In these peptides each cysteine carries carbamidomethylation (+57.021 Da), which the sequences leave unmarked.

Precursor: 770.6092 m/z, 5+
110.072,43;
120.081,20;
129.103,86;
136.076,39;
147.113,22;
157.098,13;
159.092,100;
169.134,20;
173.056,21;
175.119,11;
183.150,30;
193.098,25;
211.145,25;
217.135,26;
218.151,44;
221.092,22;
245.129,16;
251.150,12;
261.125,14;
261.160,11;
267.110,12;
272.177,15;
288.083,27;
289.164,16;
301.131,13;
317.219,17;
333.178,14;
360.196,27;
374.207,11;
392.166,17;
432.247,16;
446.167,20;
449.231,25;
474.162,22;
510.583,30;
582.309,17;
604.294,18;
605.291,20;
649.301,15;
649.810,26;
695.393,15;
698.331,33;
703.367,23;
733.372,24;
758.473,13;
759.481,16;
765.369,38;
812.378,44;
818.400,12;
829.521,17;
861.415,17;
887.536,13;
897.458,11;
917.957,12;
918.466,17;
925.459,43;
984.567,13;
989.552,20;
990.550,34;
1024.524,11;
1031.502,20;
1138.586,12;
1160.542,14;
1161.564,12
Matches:
1. GVPLYAHISDLAGTKKPYVLPVPFM(ox)NVLNGGSHAGGR (prob. 90%)
Molecular formula: C175H274N48O48S; Backbone bonds with an ion: 11 of 36; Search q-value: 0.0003; Source protein: Enolase (emp-7, Q7RV85); Organism: Neurospora crassa; Measured neutral mass: 3848.010 Da; Order taken from the database: G1-V2, P3-K16, P17-V22, P23-M25, G30-H33
Peaks accounted for: 110.07 [imm(H)] | 120.08 [imm(F)] | 129.10 [a2] | 136.08 [imm(Y)] | 157.10 [b2] | 175.12 [y1] | 289.16 [y3] | 360.20 [y4] | 374.21 [int(PLY)] | 392.17 [int(PFM(ox))] | 510.58 [y15^3] | 695.39 [int(PLYAHI)] | 698.33 [y8] | 733.37 [y21^3] | 765.37 [y15^2] | 812.38 [y9] | 925.46 [y10] | 1024.52 [y11] | 1138.59 [y12]

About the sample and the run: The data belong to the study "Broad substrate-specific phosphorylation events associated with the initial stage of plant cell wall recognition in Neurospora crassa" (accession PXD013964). Taxonomy: Neurospora crassa. Conditions of this sample: strain: FGSC 2489; genotype: wild type; medium: Vogel's salts, pre-grown on 2% sucrose; treatment: cellobiose; dose: 0.5%; time: 2 minute. Proteolysis was carried out with trypsin. Run on Q Exactive.